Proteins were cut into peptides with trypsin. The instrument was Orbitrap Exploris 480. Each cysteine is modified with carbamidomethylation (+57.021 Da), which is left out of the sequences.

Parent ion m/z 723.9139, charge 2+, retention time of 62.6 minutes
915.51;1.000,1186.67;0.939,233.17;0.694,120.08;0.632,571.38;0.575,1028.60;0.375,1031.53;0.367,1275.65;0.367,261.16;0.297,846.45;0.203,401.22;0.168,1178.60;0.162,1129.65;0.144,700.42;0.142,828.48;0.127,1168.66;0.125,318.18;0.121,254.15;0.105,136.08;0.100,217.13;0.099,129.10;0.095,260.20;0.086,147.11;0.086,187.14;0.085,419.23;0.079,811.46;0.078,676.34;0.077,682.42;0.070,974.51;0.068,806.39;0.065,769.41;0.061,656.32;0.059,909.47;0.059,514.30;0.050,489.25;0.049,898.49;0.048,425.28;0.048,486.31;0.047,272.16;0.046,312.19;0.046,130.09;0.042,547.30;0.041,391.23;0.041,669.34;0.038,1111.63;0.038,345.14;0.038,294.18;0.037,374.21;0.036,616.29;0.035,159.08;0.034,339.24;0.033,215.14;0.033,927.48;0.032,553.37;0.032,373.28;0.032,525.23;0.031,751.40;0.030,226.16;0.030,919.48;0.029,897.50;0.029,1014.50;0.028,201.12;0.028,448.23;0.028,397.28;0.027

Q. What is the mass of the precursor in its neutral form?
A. 1445.813 Da; that is (m/z − 1.00728) times 2.

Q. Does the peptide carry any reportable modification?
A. Negative.

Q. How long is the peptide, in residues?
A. Residues: 13.

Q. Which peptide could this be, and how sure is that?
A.
1. FLGTISQEPTILK 0.99

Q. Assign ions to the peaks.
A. {"120.08": "imm F", "129.10": "y1-H2O", "130.09": "y1-NH3", "147.11": "y1", "159.08": "int GT", "187.14": "int TI-CO", "201.12": "int IS", "215.14": "int TI", "233.17": "a2", "254.15": "int LGT-H2O", "260.20": "y2", "261.16": "b2", "272.16": "int LGT", "294.18": "int PTI-H2O", "312.19": "int PTI", "318.18": "b3", "345.14": "int SQE", "373.28": "y3", "391.23": "a4", "401.22": "b4-H2O", "419.23": "b4", "425.28": "int PTIL", "514.30": "b5-H2O", "553.37": "y5-H2O", "571.38": "y5", "682.42": "y6-H2O", "700.42": "y6", "811.46": "y7-NH3", "828.48": "y7", "897.50": "y8-H2O", "898.49": "y8-NH3", "915.51": "y8", "1028.60": "y9", "1111.63": "y10-H2O", "1129.65": "y10", "1168.66": "y11-H2O", "1186.67": "y11"}
Likely also present: ATPFGQGLEVICR (2+, m/z 724.37): y3 448.23, y4 547.30, y5 676.34, y7 846.45, y8 974.51, y9 1031.53, y10 1178.60, y11 1275.65